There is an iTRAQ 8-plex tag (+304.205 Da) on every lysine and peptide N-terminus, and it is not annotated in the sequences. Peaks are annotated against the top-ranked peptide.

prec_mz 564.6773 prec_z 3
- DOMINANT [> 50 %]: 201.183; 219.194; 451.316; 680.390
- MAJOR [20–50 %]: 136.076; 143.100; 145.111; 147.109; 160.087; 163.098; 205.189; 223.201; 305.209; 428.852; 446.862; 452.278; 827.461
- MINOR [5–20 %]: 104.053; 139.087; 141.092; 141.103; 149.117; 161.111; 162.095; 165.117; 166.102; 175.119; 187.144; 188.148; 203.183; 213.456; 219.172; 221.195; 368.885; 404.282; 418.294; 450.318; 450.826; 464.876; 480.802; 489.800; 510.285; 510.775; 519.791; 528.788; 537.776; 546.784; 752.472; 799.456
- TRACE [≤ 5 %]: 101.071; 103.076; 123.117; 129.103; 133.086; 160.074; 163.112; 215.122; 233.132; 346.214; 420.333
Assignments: 451.316 is y(1), 680.390 is b(3), 827.461 is b(4), 305.209 is intact tag, 452.278 is b(1), 752.472 is y(4), 799.456 is a(4)
Putative peptide: FLDFISTIK
How sure: 98%
Elemental formula: C67[13C]14H130N16[15N]2O20; Theoretical neutral mass: 1691.0119 Da; Precursor mass error: -1.1 ppm; Explained intensity: 27%; Protein: SLIT-ROBO Rho GTPase-activating protein 3 (A0A3Q1G6R0); Location: 577-585; Taxon: Acanthochromis polyacanthus; Precursor neutral mass: 1691.010 Da

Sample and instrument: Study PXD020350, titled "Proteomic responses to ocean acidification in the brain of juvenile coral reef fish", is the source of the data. Taxon: Acanthochromis polyacanthus. Proteins were subjected to digestion with trypsin. MS instrument: Q Exactive HF.